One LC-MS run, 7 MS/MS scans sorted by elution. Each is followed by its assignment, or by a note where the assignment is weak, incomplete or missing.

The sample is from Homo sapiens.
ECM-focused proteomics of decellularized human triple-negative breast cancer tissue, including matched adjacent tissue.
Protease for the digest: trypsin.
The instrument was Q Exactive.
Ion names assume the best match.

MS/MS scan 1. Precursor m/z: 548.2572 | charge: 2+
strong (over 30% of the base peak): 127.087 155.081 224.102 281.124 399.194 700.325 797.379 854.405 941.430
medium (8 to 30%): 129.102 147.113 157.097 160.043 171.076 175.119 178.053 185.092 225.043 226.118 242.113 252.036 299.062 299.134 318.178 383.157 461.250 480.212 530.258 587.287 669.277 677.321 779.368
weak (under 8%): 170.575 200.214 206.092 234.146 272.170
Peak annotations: 147.113 is y1 | 318.178 is y3 | 530.258 is y5 | 700.325 is y7 | 797.379 is y8 | 399.194 is y8²⁺ | 854.405 is y9 | 941.430 is y10 | 155.081 is b2 | 242.113 is b3 | 299.134 is b4 | 129.102 is y1-H2O | 779.368 is y8-H2O | 224.102 is b3-H2O | 281.124 is b4-H2O | 127.087 is a2 | 157.097 is PS-CO internal | 171.076 is P[Oxidation]G internal | 185.092 is PS internal | 383.157 is P[Oxidation]GPD internal | 480.212 is PP[Oxidation]GPD internal
Best hit: GPSGPP[Oxidation]GPDGNK [likely]

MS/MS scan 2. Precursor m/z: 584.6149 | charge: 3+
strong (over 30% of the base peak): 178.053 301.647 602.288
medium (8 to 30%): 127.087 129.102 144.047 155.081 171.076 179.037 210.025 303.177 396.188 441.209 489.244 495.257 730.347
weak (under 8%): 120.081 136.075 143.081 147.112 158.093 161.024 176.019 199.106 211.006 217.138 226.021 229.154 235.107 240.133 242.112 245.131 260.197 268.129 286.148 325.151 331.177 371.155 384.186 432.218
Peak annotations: 303.177 is y3 | 432.218 is y4 | 489.244 is y5 | 602.288 is y6 | 301.647 is y6²⁺ | 730.347 is y8 | 155.081 is b2 | 268.129 is b3 | 325.151 is b4 | 396.188 is b5 | 495.257 is b6 | 158.093 is y1-NH3 | 286.148 is y3-NH3 | 127.087 is a2 | 240.133 is a3 | 143.081 is P[Oxidation]G-CO internal | 171.076 is P[Oxidation]G internal | 242.112 is P[Oxidation]GA internal | 371.155 is AP[Oxidation]GE internal | 384.186 is P[Oxidation]GVN internal | 441.209 is P[Oxidation]GVNG internal
Best hit: GPP[Oxidation]GAVGSP[Oxidation]GVNGAP[Oxidation]GEAGR [likely]; or GP[Oxidation]PGAVGSP[Oxidation]GVNGAP[Oxidation]GEAGR [long shot]

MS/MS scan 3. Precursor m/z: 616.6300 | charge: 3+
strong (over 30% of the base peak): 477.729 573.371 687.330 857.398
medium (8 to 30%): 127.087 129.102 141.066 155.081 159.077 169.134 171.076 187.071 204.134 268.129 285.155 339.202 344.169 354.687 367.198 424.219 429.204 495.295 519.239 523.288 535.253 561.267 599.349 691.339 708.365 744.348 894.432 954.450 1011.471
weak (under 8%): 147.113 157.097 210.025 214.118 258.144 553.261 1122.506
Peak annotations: 147.113 is y1 | 204.134 is y2 | 519.239 is y5 | 687.330 is y7 | 344.169 is y7²⁺ | 744.348 is y8 | 857.398 is y9 | 429.204 is y9²⁺ | 954.450 is y10 | 477.729 is y10²⁺ | 1011.471 is y11 | 187.071 is b2 | 553.261 is b6 | 894.432 is b10 | 129.102 is y1-H2O | 1122.506 is y12-NH3 | 561.267 is y12-H2O²⁺ | 535.253 is b6-H2O | 691.339 is b8-H2O | 159.077 is a2 | 127.087 is GP-CO internal | 155.081 is GP internal | 157.097 is VG internal | 171.076 is P[Oxidation]G internal | 268.129 is P[Oxidation]GP internal | 285.155 is GVQ internal | 367.198 is P[Oxidation]GPV internal | 424.219 is P[Oxidation]GPVG internal | 523.288 is P[Oxidation]GPVGV internal
Best hit: GEP[Oxidation]GPVGVQGPP[Oxidation]GPAGEEGK [likely]; or GEPGP[Oxidation]VGVQGPP[Oxidation]GPAGEEGK [long shot]

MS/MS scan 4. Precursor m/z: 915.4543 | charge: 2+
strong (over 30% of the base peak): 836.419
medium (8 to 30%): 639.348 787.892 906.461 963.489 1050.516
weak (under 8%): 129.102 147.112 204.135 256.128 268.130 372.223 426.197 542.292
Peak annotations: 147.112 is y1 | 204.135 is y2 | 372.223 is y4 | 542.292 is y6 | 639.348 is y7 | 906.461 is y10 | 963.489 is y11 | 1050.516 is y12 | 787.892 is y18²⁺ | 836.419 is y19²⁺ | 256.128 is b3 | 426.197 is b5 | 129.102 is y1-H2O | 268.130 is GPP[Oxidation] internal
Best hit: TGPP[Oxidation]GPSGISGPP[Oxidation]GPP[Oxidation]GPAGK [likely]

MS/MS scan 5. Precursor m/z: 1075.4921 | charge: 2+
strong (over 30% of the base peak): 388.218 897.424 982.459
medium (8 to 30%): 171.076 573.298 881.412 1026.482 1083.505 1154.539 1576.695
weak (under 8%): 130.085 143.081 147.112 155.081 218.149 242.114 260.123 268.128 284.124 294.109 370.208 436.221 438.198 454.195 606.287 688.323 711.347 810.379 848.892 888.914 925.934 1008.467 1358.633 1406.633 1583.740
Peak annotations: 147.112 is y1 | 218.149 is y2 | 388.218 is y4 | 573.298 is y6 | 688.323 is y7 | 1026.482 is y11 | 1083.505 is y12 | 1154.539 is y13 | 1358.633 is y15 | 1583.740 is y18 | 848.892 is y19²⁺ | 897.424 is y20²⁺ | 925.934 is y21²⁺ | 982.459 is y22²⁺ | 454.195 is b5 | 130.085 is y1-NH3 | 370.208 is y4-H2O | 1008.467 is y11-H2O | 888.914 is y20-NH3²⁺ | 143.081 is P[Oxidation]G-CO internal | 155.081 is GP internal | 171.076 is P[Oxidation]G internal | 242.114 is QP[Oxidation] internal | 268.128 is P[Oxidation]GP internal | 436.221 is PP[Oxidation]GPA internal | 438.198 is P[Oxidation]GPP[Oxidation]G internal
Best hit: GEP[Oxidation]GPP[Oxidation]GPAGFAGPP[Oxidation]GADGQP[Oxidation]GAK [likely]

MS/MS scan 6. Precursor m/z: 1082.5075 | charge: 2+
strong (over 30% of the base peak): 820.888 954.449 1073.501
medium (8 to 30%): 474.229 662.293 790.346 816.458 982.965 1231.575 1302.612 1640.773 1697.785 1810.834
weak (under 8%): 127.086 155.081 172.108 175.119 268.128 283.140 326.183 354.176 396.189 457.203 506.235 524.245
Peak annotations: 175.119 is y1 | 474.229 is y4 | 662.293 is y6 | 790.346 is y7 | 1073.501 is y10 | 1231.575 is y12 | 1302.612 is y13 | 1640.773 is y17 | 820.888 is y17²⁺ | 1697.785 is y18 | 1810.834 is y19 | 954.449 is y20²⁺ | 982.965 is y21²⁺ | 354.176 is b5 | 524.245 is b7 | 457.203 is y4-NH3 | 506.235 is b7-H2O | 172.108 is a3 | 326.183 is a5 | 127.086 is GP-CO internal | 155.081 is GP internal | 268.128 is GPP[Oxidation] internal
Best hit: GAAGPP[Oxidation]GPP[Oxidation]GAAGTP[Oxidation]GLQGMP[Oxidation]GER [likely]

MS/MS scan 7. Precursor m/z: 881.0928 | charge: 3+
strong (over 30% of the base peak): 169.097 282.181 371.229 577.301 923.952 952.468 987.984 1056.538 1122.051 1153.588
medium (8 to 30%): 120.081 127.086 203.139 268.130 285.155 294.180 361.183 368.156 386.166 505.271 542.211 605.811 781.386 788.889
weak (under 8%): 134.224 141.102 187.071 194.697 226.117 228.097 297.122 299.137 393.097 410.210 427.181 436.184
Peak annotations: 361.183 is y3 | 1056.538 is y10 | 1153.588 is y11 | 577.301 is y11²⁺ | 605.811 is y12²⁺ | 923.952 is y20²⁺ | 952.468 is y21²⁺ | 987.984 is y22²⁺ | 187.071 is b2 | 781.386 is y17-H2O²⁺ | 141.102 is PA-CO internal | 169.097 is PA internal | 226.117 is AGP internal | 228.097 is P[Oxidation]GG internal | 268.130 is GPP[Oxidation] internal | 285.155 is QGV internal
Best hit: GEGGPP[Oxidation]GVAGPP[Oxidation]GGSGPAGPP[Oxidation]GP[Oxidation]QGVKGER [long shot]